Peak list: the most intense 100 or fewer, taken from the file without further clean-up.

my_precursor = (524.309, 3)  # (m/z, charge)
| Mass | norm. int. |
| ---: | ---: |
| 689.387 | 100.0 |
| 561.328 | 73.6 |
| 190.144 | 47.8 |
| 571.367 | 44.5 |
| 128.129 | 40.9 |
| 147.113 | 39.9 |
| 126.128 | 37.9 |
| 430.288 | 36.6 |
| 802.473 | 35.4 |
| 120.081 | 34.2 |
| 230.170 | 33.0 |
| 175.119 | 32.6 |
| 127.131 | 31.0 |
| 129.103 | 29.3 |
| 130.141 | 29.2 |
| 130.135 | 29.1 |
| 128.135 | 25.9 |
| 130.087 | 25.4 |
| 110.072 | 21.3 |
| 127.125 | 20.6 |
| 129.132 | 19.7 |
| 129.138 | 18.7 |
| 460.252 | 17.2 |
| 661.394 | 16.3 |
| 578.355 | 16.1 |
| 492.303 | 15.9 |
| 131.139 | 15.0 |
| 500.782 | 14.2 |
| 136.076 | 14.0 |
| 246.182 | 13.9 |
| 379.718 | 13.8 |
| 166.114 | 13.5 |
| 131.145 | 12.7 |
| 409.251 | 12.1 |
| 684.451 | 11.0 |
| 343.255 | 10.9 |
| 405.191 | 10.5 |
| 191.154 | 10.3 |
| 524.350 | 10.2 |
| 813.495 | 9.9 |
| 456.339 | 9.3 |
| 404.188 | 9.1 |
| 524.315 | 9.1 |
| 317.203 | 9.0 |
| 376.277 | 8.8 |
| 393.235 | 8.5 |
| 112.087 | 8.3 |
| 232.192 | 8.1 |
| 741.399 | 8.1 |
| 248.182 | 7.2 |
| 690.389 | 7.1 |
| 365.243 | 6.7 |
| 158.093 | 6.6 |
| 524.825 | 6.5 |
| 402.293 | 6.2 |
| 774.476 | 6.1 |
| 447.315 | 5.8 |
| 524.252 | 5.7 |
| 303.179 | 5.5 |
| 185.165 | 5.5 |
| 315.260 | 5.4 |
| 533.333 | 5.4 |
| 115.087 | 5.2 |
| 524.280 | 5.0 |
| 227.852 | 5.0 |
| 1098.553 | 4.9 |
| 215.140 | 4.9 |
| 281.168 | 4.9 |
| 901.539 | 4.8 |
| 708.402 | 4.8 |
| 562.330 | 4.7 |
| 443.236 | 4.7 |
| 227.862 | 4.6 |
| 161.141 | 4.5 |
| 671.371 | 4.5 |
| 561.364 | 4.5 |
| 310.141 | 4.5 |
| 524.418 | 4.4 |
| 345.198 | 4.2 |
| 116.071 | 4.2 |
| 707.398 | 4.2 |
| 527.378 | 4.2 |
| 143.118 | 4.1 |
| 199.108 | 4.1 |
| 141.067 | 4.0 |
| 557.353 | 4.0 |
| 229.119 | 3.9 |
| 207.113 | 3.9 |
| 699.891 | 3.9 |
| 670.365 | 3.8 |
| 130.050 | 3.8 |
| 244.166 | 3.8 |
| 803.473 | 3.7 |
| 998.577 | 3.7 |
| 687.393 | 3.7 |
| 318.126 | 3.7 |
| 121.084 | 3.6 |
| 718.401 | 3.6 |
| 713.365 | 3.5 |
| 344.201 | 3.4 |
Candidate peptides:
1. [TMT6plex]-IIDLEANIERR | 99%
Chemical formula: C65[13C]4H120N19[15N]O21
Monoisotopic mass: 1569.9041 Da
Intensity explained: 39%
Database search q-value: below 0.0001
Protein match: Toutatis, isoform E (tou, A8DYA3)
Organism: Drosophila melanogaster
Measured neutral mass: 1569.905 Da
Annotated peaks: b3 (571.367), reporter ion (128.129), reporter ion (126.128), cleaved tag (230.170), y1 (175.119), reporter ion (127.131), reporter ion (130.141), reporter ion (130.135), reporter ion (128.135), reporter ion (127.125), reporter ion (129.132), reporter ion (129.138), reporter ion (131.139), y8^2 (500.782), y6^2 (379.718), y2^2 (166.114), reporter ion (131.145), b4 (684.451), b1 (343.255), b5 (813.495), b2 (456.339), immonium R-NH3 (112.087), y6-NH3 (741.399), y1-NH3 (158.093), a1 (315.260), y9-NH3 (1098.553), y3-NH3 (443.236), y5-NH3 (670.365), b7 (998.577), y5 (687.393), y5^2 (344.201)

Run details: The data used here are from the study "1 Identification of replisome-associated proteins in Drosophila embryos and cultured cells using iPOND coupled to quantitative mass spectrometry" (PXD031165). The sample analysed here came from Drosophila melanogaster. The sample was digested using trypsin. How were the ions fragmented? By HCD.